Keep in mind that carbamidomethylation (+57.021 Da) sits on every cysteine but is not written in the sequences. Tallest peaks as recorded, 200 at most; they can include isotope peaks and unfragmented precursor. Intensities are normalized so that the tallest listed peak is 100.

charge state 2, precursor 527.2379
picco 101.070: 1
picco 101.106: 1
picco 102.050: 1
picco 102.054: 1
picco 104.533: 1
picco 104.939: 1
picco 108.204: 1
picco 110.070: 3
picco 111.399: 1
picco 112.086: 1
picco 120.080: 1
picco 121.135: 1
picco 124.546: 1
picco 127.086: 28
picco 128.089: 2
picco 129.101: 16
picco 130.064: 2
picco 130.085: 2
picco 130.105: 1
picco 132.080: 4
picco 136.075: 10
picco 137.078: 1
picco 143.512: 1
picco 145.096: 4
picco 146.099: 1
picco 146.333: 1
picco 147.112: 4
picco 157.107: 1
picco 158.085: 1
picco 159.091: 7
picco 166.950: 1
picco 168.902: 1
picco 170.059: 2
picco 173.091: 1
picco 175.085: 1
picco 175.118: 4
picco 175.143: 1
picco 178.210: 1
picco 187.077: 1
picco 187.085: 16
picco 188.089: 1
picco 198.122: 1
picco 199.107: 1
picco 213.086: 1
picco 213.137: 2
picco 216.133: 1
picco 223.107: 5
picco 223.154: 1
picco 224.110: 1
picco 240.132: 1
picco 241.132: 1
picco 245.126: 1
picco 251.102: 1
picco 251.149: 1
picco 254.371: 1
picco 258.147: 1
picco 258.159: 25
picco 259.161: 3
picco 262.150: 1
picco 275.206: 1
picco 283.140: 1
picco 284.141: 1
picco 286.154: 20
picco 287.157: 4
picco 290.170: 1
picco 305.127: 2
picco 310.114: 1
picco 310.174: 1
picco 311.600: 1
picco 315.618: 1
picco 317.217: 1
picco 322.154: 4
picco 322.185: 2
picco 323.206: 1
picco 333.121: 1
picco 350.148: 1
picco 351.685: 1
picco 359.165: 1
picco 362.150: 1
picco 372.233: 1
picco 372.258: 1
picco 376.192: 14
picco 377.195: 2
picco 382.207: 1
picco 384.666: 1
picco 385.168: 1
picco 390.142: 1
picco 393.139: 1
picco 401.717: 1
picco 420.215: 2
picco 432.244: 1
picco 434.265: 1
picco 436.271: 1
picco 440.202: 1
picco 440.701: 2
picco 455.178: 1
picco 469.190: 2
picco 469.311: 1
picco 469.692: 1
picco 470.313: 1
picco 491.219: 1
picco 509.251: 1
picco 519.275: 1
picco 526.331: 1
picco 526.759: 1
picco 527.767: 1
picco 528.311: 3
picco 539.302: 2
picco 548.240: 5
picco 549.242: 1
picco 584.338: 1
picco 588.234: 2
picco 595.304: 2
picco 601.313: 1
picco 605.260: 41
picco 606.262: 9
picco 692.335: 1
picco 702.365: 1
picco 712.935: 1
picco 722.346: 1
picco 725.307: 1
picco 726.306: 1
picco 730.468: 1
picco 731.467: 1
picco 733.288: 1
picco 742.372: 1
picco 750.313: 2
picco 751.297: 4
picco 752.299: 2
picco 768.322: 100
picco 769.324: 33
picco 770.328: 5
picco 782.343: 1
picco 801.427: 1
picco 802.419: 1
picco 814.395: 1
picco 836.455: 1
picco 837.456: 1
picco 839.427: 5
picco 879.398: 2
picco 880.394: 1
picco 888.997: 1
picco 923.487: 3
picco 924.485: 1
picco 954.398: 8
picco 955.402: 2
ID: VWYGGDNSR (99%)
Mods: none; Molecular formula: C46H64N14O15; Explained intensity: 63%; Protein: Glycosyl hydrolase, BNR repeat-containing protein (Fjoh_4778, A5FAJ8); Species: Flavobacterium johnsoniae
Interpreted peaks:
112.086 immonium R-17
136.075 immonium Y
137.078 immonium Y isotope
157.107 y_1-18
159.091 immonium W
175.118 y_1
245.126 y_2-17
258.159 a_2
259.161 a_2 isotope
262.150 y_2
286.154 b_2
287.157 b_2 isotope
322.154 int WY-28
350.148 int WY
359.165 y_3-17
376.192 y_3
377.195 y_3 isotope
384.666 y_7^2
393.139 int YGGD
469.190 y_8-17^2
469.692 y_8-17^2 isotope
491.219 y_4
548.240 y_5
549.242 y_5 isotope
588.234 y_6-17
605.260 y_6
606.262 y_6 isotope
750.313 y_7-18
751.297 y_7-17
752.299 y_7-17 isotope
768.322 y_7
769.324 y_7 isotope
770.328 y_7 2nd isotope
954.398 y_8
955.402 y_8 isotope

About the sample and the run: The specimen is from Flavobacterium johnsoniae UW101. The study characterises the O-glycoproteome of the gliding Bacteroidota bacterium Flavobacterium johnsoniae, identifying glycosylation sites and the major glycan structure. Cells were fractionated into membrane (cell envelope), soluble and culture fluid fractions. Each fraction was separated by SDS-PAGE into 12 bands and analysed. Protease used: trypsin. The mass spectrometer was Orbitrap Fusion Lumos.